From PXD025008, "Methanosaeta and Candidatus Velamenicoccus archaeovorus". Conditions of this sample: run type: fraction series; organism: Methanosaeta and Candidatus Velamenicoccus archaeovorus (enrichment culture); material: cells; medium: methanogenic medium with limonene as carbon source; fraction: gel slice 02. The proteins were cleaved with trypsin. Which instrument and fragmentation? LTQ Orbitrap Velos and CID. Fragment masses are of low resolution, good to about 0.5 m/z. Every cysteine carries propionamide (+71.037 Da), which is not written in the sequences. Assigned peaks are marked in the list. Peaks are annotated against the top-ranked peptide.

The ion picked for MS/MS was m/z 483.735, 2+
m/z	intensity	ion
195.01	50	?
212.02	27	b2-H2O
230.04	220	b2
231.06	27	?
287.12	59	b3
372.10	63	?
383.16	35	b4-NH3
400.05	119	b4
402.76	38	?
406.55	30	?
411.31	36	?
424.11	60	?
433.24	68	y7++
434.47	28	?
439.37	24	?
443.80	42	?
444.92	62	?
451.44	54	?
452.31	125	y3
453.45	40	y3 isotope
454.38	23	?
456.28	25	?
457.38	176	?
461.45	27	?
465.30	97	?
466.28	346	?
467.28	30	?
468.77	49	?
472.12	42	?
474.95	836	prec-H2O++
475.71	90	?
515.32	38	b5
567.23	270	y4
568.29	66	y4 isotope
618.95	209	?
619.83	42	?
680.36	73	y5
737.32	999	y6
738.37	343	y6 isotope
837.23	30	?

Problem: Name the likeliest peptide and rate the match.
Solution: TQGIDYNR (0.99)

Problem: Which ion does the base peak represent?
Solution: Peak at m/z 737.32, assigned y6: the last 6 residues (GIDYNR), charge 1+.